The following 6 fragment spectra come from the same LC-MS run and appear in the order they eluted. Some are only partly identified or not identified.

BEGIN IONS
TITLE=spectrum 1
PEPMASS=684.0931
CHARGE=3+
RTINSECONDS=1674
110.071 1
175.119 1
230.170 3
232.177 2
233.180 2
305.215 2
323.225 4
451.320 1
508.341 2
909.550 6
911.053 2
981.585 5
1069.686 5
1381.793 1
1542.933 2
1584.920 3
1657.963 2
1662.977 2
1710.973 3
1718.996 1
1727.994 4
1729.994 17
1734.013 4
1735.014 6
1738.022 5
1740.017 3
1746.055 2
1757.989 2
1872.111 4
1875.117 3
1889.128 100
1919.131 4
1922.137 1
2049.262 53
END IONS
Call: [+304.2071]-K[+304.2071]EDK[+304.2071]EGK[+304.2071] (confidence 0.60); alternatively [+304.2071]-K[+304.2071]DEEK[+304.2071]GK[+304.2071] (confidence 0.30)
Neutral mass: 2049.257 Da
Labelled peaks, taking the likeliest candidate: y4 (1069.686); b3 (981.585); cleaved tag (305.215); b5 (1542.933); y2 (508.341); y1 (451.320)

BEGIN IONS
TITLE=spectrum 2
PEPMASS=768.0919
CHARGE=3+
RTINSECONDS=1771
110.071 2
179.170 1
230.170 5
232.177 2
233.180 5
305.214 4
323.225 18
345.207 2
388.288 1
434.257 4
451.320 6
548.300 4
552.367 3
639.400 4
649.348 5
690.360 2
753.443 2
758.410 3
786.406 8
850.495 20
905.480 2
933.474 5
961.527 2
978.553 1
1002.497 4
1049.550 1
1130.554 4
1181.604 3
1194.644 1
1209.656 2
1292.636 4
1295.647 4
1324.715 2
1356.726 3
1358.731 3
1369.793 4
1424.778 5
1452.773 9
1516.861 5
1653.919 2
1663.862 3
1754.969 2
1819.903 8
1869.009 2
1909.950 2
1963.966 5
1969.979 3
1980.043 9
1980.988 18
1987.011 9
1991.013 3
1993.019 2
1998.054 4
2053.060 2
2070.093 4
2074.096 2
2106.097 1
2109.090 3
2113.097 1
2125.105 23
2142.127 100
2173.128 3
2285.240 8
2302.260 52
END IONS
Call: [+304.2071]-ESGATIPSFMNTIPTK[+304.2071] (confidence 0.90)
Modifications: a TMTpro tag on the N-terminus and a TMTpro tag on K16
Calculated mass: 2301.2536 Da
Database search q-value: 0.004
Neutral mass: 2301.254 Da
Labelled peaks: parent (2302.260); y1 (451.320); b4 (649.348); b1 (434.257); cleaved tag (305.214); y2 (552.367); y12 (1653.919); y15 (1869.009); y9-H2O (1324.715)

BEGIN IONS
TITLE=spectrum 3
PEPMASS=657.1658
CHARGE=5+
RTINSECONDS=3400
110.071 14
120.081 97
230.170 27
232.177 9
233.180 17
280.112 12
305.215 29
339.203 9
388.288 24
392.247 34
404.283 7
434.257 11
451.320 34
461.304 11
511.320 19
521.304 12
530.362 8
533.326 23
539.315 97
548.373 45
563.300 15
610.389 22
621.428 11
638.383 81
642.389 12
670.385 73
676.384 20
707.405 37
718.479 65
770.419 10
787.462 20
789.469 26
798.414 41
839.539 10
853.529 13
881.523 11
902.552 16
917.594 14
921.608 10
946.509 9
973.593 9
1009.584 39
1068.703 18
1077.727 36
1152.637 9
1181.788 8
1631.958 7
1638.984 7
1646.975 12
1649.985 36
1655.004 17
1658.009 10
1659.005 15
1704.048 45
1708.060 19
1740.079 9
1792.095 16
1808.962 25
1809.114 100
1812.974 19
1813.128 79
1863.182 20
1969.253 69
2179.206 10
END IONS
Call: [+304.2071]-SFVC[+57.0215]FGDDGEPQK[+304.2071]EPK[+304.2071]PK[+304.2071] (confidence 0.90)
Modifications: a TMTpro tag on the N-terminus, carbamidomethylation on C4, a TMTpro tag on K13, a TMTpro tag on K16 and a TMTpro tag on K18
Calculated mass: 3280.7908 Da
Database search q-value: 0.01
Neutral mass: 3280.793 Da
Labelled peaks: F immonium (120.081); b2 (539.315); b3 (638.383); y2 (548.373); b4 (798.414); y4 (1077.727); y1 (451.320); b1 (392.247); cleaved tag (305.215); a3 (610.389); internal EPQK[+304.2071] (787.462); a2 (511.320); b2-H2O (521.304); a4 (770.419); y2-H2O (530.362)

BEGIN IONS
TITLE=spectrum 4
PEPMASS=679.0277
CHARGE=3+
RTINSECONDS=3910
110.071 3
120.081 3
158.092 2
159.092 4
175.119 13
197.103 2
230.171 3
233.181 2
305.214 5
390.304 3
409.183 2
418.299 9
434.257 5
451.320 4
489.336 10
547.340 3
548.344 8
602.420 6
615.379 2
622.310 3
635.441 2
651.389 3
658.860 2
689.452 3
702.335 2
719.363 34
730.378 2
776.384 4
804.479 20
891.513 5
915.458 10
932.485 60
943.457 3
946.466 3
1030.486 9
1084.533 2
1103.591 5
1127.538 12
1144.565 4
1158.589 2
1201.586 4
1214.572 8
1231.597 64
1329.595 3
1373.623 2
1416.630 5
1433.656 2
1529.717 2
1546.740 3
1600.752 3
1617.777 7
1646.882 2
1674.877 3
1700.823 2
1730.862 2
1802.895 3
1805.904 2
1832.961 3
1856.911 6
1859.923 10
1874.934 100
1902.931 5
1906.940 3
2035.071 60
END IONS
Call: [+304.2071]-LALSDSPDGRPGGFWR (confidence 0.99)
Modifications: a TMTpro tag on the N-terminus
Calculated mass: 2034.0608 Da
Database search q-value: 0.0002
Neutral mass: 2034.061 Da
Labelled peaks: y11 (1231.597); y8 (932.485); parent (2035.071); y6 (719.363); b5 (804.479); y1 (175.119); y10-NH3 (1127.538); b2 (489.336); y8-NH3 (915.458); b1 (418.299); y9-NH3 (1030.486); y11-NH3 (1214.572); y15 (1617.777); b3 (602.420); b8 (1103.591); y13-NH3 (1416.630); b6 (891.513); cleaved tag (305.214); W immonium (159.092); y10 (1144.565); y15-NH3 (1600.752); y14 (1546.740); y5 (622.310); b14 (1674.877); a1 (390.304); y12-NH3 (1329.595); b4 (689.452); F immonium (120.081); y13 (1433.656); y14-NH3 (1529.717); y6-NH3 (702.335); b10++ (658.860); a14 (1646.882); y1-NH3 (158.092)

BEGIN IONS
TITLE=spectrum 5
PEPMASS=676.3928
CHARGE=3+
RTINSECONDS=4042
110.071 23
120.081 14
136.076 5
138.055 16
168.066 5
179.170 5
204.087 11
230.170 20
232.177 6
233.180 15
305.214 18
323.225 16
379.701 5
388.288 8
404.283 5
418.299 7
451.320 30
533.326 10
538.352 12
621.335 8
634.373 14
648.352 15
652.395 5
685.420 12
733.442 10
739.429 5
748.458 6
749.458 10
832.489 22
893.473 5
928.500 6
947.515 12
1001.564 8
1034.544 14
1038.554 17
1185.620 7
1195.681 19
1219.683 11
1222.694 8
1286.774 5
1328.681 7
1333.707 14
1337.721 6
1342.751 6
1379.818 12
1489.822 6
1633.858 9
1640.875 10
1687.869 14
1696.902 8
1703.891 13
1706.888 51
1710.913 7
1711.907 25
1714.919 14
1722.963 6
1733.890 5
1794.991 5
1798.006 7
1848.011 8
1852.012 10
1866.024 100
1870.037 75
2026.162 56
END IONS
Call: [+304.2071]-LDDK[+304.2071]DFFSK[+304.2071] (confidence 0.99)
Modifications: a TMTpro tag on the N-terminus, a TMTpro tag on K4 and a TMTpro tag on K9
Calculated mass: 2026.1557 Da
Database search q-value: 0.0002
Neutral mass: 2026.157 Da
Labelled peaks: y1 (451.320); y4 (832.489); b5 (1195.681); cleaved tag (305.214); b3 (648.352); F immonium (120.081); y5 (947.515); y2 (538.352); y3 (685.420); y6 (1379.818); b2 (533.326); b1 (418.299); b6 (1342.751); b7 (1489.822)

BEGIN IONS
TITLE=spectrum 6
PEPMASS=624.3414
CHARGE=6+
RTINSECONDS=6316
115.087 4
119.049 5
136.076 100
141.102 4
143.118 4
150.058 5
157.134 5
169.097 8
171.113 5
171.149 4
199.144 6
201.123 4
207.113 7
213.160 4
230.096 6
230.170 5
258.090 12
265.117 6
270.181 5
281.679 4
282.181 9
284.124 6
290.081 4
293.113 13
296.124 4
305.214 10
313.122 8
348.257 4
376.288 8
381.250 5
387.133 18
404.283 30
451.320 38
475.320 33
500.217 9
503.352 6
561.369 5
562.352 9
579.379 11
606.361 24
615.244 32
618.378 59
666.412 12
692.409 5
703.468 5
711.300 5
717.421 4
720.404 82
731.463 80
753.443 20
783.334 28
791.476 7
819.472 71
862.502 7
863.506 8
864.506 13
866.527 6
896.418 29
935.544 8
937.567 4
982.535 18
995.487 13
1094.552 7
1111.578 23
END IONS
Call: [+304.2071]-VAMNVYELSSAAGLPC[+57.0215]EIDPALVVALSSQK[+304.2071] (confidence 0.90)
Modifications: a TMTpro tag on the N-terminus, carbamidomethylation on C16 and a TMTpro tag on K30
Calculated mass: 3740.0026 Da
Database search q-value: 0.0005
Neutral mass: 3740.005 Da
Labelled peaks: Y immonium (136.076); b4 (720.404); b5 (819.472); y1 (451.320); b2 (475.320); internal PC[+57.0215]EID (615.244); b1 (404.283); b3 (606.361); b7 (1111.578); y4 (753.443); b6 (982.535); internal PC[+57.0215]E (387.133); internal YE (293.113); y3 (666.412); internal PC[+57.0215] (258.090); y2 (579.379); cleaved tag (305.214); y2-NH3 (562.352); internal LPC[+57.0215]E (500.217); internal PAL (282.181); a1 (376.288); internal PA (169.097); b7-NH3 (1094.552); a5 (791.476); y5 (866.527); internal DPA (284.124); internal YE-CO (265.117); internal VV (199.144); internal PC[+57.0215]-CO (230.096); a4 (692.409); internal GL (171.113); internal PALV (381.250); y2-H2O (561.369); internal VVA (270.181); y6 (937.567); internal VV-CO (171.149); internal GL-CO (143.118); internal LV (213.160); internal C[+57.0215]E (290.081); internal LS (201.123); internal PA-CO (141.102); y2-NH3++ (281.679)

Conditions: Organism of origin: Rattus norvegicus. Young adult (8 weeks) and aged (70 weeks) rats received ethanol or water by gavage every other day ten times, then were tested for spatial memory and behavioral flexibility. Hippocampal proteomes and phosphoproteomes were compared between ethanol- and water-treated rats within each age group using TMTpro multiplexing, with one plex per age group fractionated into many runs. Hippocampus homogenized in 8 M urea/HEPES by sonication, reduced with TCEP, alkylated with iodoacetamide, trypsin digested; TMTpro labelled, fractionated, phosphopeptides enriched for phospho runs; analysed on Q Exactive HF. The sample: material: hippocampus; time: aged (70 weeks old at start); tmt mix: ethanol gavage and water gavage rats; fraction: 9. Peptides were produced with trypsin as the protease. The instrument was Q Exactive HF.